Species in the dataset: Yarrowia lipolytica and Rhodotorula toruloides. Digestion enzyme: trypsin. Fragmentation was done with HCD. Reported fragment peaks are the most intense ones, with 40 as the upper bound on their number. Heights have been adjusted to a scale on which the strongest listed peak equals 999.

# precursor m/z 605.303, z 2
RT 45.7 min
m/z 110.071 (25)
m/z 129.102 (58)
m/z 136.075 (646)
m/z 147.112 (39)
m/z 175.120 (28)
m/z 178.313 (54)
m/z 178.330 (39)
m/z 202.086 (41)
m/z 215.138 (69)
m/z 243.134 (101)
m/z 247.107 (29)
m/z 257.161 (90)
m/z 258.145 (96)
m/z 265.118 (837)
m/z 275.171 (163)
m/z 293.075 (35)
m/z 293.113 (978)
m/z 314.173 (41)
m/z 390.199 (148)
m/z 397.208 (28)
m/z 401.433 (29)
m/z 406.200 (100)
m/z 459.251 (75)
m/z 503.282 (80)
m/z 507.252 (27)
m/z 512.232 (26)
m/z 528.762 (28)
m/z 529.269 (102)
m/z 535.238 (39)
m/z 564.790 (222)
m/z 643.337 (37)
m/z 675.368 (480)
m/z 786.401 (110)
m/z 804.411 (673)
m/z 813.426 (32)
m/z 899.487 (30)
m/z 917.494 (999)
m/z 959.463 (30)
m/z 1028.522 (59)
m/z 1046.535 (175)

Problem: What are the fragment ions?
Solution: [(147.11, "y1 +K"), (275.17, "y2 +Q"), (390.20, "y3 +D"), (503.28, "y4 +L"), (675.37, "y6 +AT"), (804.41, "y7 +E"), (917.49, "y8 +I"), (459.25, "y8++"), (1046.54, "y9 +E"), (293.11, "b2 +YE"), (406.20, "b3 +I"), (535.24, "b4 +E"), (129.10, "y1-H2O"), (257.16, "y2-H2O"), (258.15, "y2-NH3"), (786.40, "y7-H2O"), (899.49, "y8-H2O"), (1028.52, "y9-H2O"), (265.12, "a2"), (215.14, "int TL"), (243.13, "int EI"), (314.17, "int IEA"), (136.08, "imm. Y")]

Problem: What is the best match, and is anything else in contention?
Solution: YEIEATLDQK (confidence 0.99)

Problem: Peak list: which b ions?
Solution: b2, b3 and b4.

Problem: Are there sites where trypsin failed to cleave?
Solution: None.

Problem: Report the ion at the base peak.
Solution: Peak m/z 917.494 -> y8: the last 8 residues (IEATLDQK), charge 1+.